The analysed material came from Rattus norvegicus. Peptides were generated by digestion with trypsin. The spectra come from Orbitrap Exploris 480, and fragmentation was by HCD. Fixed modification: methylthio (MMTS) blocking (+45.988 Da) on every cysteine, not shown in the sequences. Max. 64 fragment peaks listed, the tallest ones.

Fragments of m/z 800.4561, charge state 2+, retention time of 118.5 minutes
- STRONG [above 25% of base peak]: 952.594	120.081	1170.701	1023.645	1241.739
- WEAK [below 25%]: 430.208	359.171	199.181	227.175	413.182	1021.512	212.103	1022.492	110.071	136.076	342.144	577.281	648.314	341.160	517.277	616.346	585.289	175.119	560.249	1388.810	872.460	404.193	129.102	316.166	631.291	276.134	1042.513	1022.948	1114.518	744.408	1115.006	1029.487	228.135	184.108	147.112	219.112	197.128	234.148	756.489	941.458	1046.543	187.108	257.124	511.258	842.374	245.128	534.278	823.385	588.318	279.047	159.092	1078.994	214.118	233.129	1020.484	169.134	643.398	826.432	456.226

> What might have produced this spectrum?
NPFAFAPVLLNVAAR
Reliability: 99%

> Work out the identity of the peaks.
{"175.119": "y1", "952.594": "y9", "1170.701": "y11", "1241.739": "y12", "1388.810": "y13", "212.103": "b2", "359.171": "b3", "430.208": "b4", "577.281": "b5", "648.314": "b6", "341.160": "b3-H2O", "342.144": "b3-NH3", "413.182": "b4-NH3", "560.249": "b5-NH3", "631.291": "b6-NH3", "826.432": "b8-H2O", "184.108": "a2", "169.134": "int PV-CO", "197.128": "int PV", "199.181": "int LL-CO", "214.118": "int NV", "219.112": "int FA", "227.175": "int LL", "228.135": "int LN", "245.128": "int PF", "316.166": "int PFA", "120.081": "immonium F"}